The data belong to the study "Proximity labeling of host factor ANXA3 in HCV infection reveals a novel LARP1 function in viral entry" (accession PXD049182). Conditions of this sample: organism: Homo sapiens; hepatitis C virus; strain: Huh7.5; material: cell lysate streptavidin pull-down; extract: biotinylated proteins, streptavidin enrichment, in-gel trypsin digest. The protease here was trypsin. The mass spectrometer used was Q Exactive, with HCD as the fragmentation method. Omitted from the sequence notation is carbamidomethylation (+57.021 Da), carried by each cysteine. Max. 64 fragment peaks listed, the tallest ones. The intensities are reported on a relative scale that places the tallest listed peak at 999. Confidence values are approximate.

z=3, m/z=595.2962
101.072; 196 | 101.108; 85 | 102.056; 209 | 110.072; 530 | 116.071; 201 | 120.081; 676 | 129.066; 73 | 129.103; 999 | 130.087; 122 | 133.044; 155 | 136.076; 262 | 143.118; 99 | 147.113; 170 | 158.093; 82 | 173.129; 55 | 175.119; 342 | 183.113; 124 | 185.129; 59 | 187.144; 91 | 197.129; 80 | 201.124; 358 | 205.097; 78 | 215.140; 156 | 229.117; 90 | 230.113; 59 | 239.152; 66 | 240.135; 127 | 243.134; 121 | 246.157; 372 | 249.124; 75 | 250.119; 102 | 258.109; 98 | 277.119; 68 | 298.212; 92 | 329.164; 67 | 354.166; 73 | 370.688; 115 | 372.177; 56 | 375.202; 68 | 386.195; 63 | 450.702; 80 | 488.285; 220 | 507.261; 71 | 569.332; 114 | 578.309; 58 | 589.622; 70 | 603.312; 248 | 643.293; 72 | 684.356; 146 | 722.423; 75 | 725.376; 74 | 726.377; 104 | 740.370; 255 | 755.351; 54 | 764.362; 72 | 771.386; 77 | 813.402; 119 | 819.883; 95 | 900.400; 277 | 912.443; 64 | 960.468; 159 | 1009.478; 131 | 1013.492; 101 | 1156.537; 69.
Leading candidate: KQELEE(me)ICHDLEAR, probability 70% or KQELE(me)EICHDLEAR, probability 15%
The fragments leave the site open.
Protein: Myosin-9 (MYH9, P35579); Precursor neutral mass: 1782.867 Da
Peaks accounted for, assuming the first: 175.119 y1+, 246.157 y2+, 375.202 y3+, 488.285 y4+, 603.312 y5+, 740.370 y6+, 370.688 y6++, 900.400 y7+, 450.702 y7++, 1013.492 y8+, 1156.537 y9+, 643.293 y10++, 764.362 y12++, 771.386 b6+, 386.195 b6++, 158.093 y1-NH3+, 755.351 y12-H2O++, 819.883 y13-NH3++, 239.152 b2-H2O+, 240.135 b2-NH3+, 101.108 a1+, 589.622 parent-NH3+++, 354.166 internal-ELE-H2O, 372.177 internal-ELE, 101.072 immonium Q, 102.056 immonium E, 110.072 immonium H, 133.044 immonium C(cam)